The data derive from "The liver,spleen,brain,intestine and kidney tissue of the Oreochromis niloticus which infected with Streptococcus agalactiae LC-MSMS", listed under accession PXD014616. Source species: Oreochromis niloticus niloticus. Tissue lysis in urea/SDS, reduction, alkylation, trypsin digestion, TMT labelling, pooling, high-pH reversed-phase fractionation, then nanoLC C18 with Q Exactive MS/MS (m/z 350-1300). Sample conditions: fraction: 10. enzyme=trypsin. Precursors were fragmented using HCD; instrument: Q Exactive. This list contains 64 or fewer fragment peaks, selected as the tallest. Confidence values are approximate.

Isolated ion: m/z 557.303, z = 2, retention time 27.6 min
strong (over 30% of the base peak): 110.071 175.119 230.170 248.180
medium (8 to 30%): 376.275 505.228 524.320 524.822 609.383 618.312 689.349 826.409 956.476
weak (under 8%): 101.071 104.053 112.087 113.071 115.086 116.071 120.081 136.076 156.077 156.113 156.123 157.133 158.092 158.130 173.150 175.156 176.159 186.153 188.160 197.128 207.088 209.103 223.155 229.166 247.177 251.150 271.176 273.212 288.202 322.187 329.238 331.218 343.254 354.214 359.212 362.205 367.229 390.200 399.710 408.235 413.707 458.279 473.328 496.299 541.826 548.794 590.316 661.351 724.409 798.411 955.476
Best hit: (tmt)-C(cam)DIAHLR
Assignment confidence: secure
Not ruled out: n/a
Mods: a TMT 6/10/11-plex tag on the N-terminus and carbamidomethylation on C1
Chemical formula: C44[13C]4H81N14[15N]O13S
Bond coverage: 6 of 6
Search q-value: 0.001
Protein: Granulin b (grnb, I3KNY1)
Protein positions: 145-151
Protein's organism: Oreochromis niloticus
Precursor neutral mass: 1112.591 Da
Order not fixed by the main ion series: none
Identified fragments:
| m/z | ion |
|---|---|
| 175.119 | y1 +R |
| 288.202 | y2 +L |
| 496.299 | y4 +AH |
| 609.383 | y5 +I |
| 724.409 | y6 +D |
| 390.200 | b1 +(tmt)-C(cam) |
| 505.228 | b2 +D |
| 618.312 | b3 +I |
| 689.349 | b4 +A |
| 826.409 | b5 +H |
| 413.707 | b5 2+ |
| 158.092 | y1-NH3 |
| 271.176 | y2-NH3 |
| 408.235 | y3-NH3 |
| 362.205 | a1 |
| 590.316 | a3 |
| 661.351 | a4 |
| 798.411 | a5 |
| 548.794 | parent-NH3 2+ |
| 209.103 | AH internal |
| 223.155 | HL-CO internal |
| 251.150 | HL internal |
| 322.187 | IAH internal |
| 110.071 | imm H |
| 112.087 | imm R-NH3 |
| 230.170 | tag ion |